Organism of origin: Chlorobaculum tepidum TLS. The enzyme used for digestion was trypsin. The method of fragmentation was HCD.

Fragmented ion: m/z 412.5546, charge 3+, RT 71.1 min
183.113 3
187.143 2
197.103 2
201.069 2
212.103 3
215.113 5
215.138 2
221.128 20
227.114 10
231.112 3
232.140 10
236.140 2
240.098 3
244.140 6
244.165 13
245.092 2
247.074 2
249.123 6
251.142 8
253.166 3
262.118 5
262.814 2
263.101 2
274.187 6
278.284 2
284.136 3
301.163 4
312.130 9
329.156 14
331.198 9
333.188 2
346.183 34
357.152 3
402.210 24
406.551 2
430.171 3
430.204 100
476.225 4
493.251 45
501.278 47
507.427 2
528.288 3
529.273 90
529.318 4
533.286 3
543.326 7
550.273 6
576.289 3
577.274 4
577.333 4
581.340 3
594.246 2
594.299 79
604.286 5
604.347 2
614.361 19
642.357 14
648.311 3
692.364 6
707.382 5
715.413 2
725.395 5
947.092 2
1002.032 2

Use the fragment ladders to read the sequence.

With a charge of 3+, the precursor at m/z 412.5546 amounts to 1234.642 Da as a neutral molecule.

We read the y series from the C-terminus, starting from water plus a proton (19.018):
y2 232.140: +213.122 = a gap (could be G + R, or N + V, in either order)
y3 346.183: +114.043 = N
y4 493.251: +147.068 = F
y5 594.299: +101.048 = T
y6 707.382: +113.083 = L/I
Taking the last y ion from MH+ leaves 528.27 = a gap of unknown composition

b series, N-terminal end first, starting from the mass of a proton (1.007):
b2 244.140: +243.133 = a gap (could be D + K, or R + S, in either order)
b3 301.163: +57.023 = G
b4 430.204: +129.041 = E
b5 529.273: +99.069 = V
b6 642.357: +113.084 = L/I

That gives {243.133}GEVLTFN{213.122}; these steps do not settle the rest. Mass does not tell L from I, so L stands for either.

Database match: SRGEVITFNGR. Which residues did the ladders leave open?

SR accounts for the 243.133 gap (calc. 243.133).
GR accounts for the 213.122 gap (calc. 213.123).
Peptide mass: 1234.642 Da (calculated).

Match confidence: 0.99
Labelled peaks:
430.204 b4
529.273 b5
594.299 y5
501.278 a5
493.251 y4
346.183 y3
402.210 a4
221.128 int TF-CO
614.361 a6
329.156 y3-NH3
642.357 b6
232.140 y2
227.114 b2-NH3
249.123 int TF
244.140 b2
215.113 y2-NH3
725.395 b7-H2O
262.118 int FN
707.382 y6
301.163 b3
476.225 y4-NH3
577.274 y5-NH3
576.289 y5-H2O
231.112 int TF-H2O
284.136 b3-NH3
187.143 int IT-CO
215.138 int IT
406.551 precursor-H2O+++